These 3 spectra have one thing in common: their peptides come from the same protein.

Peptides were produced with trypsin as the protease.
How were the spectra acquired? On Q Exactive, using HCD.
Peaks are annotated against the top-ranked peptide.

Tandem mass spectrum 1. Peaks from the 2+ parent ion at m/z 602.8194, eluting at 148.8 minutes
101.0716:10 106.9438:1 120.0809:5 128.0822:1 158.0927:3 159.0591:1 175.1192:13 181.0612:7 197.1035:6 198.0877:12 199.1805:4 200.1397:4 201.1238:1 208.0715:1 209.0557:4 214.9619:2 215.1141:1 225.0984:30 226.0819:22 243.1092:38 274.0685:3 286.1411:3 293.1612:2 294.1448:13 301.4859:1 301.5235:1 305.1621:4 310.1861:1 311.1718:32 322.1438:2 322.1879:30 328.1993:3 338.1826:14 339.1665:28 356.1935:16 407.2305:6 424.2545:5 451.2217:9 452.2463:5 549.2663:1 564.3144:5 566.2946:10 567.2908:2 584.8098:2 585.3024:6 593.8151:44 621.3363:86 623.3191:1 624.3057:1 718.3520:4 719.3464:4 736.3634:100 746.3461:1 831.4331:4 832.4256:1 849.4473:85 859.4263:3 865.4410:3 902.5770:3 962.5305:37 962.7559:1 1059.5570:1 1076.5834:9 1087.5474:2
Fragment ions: 101.0716 = a1 | 120.0809 = imm. F | 158.0927 = y1-NH3 | 175.1192 = y1 | 215.1141 = a2 | 225.0984 = b2-H2O | 226.0819 = b2-NH3 | 243.1092 = b2 | 286.1411 = internal LDG | 305.1621 = y2-NH3 | 311.1718 = y5++ | 322.1879 = y2 | 328.1993 = a3 | 338.1826 = b3-H2O | 339.1665 = b3-NH3 | 356.1935 = b3 | 452.2463 = b4-NH3 | 564.3144 = y4 | 566.2946 = b5-H2O | 593.8151 = parent-H2O++ | 621.3363 = y5 | 623.3191 = b6-H2O | 624.3057 = b6-NH3 | 718.3520 = y6-H2O | 736.3634 = y6 | 831.4331 = y7-H2O | 832.4256 = y7-NH3 | 849.4473 = y7 | 865.4410 = b8-H2O | 962.5305 = y8 | 1059.5570 = y9-NH3 | 1076.5834 = y9
Candidate sequences:
1) QNILDGLEFR (confidence 0.99)

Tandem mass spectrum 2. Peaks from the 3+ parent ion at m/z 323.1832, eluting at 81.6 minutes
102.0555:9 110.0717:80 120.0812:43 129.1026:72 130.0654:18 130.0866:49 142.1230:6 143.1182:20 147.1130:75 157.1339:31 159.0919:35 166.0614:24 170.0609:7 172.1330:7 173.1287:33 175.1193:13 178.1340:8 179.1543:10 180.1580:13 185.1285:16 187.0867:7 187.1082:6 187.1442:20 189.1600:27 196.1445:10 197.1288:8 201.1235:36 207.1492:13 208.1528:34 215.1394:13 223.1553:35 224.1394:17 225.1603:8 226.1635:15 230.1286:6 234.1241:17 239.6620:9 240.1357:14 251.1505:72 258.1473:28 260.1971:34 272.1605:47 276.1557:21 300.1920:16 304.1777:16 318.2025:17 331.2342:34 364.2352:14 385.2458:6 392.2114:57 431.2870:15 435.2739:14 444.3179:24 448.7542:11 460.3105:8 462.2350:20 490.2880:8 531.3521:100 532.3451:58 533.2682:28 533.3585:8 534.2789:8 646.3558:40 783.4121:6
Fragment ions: 102.0555 = imm. E | 110.0717 = imm. H | 129.1026 = y1-H2O | 130.0866 = y1-NH3 | 147.1130 = y1 | 157.1339 = a2 | 159.0919 = imm. W | 185.1285 = b2 | 258.1473 = y2-H2O | 276.1557 = y2 | 304.1777 = b3-H2O | 364.2352 = internal LHI | 392.2114 = y6++ | 435.2739 = b4 | 448.7542 = y7++ | 462.2350 = y3 | 533.2682 = y4 | 646.3558 = y5 | 783.4121 = y6
Candidate sequences:
1) ALHIAWEK (confidence 0.99)

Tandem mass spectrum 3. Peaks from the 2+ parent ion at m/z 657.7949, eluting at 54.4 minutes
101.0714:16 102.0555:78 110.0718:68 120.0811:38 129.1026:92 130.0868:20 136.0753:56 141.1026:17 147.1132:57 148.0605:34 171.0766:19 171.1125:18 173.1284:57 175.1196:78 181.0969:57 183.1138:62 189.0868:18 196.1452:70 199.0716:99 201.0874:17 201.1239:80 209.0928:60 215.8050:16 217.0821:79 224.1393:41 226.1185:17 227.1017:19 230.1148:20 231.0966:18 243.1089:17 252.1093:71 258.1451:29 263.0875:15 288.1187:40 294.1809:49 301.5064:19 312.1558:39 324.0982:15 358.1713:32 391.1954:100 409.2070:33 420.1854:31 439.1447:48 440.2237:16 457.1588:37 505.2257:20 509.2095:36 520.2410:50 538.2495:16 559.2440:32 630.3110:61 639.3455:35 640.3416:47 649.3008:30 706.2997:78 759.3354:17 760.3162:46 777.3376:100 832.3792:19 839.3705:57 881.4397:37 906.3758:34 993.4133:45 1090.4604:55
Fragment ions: 101.0714 = imm. Q | 102.0555 = imm. E | 148.0605 = y1 | 181.0969 = a2 | 209.0928 = b2 | 263.0875 = y2 | 288.1187 = internal SEA | 294.1809 = a3 | 358.1713 = internal NKD | 391.1954 = b4-H2O | 409.2070 = b4 | 505.2257 = y4 | 520.2410 = b5-H2O | 538.2495 = b5 | 706.2997 = y6 | 760.3162 = y7-NH3 | 777.3376 = y7 | 906.3758 = y8 | 993.4133 = y9
Candidate sequences:
1) [Gln->pyro-Glu]-QPLSEASNNKDE (confidence 0.99)

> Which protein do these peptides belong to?
Structural maintenance of chromosomes protein 2 (SMC2, Q90988, Gallus gallus).

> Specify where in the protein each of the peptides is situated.
ALHIAWEK (1029-1036), QNILDGLEFR (1062-1071), QPLSEASNNKDE (1178-1189).

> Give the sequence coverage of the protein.
The sequence coverage is 30 of 1189 residues, equal to 3%.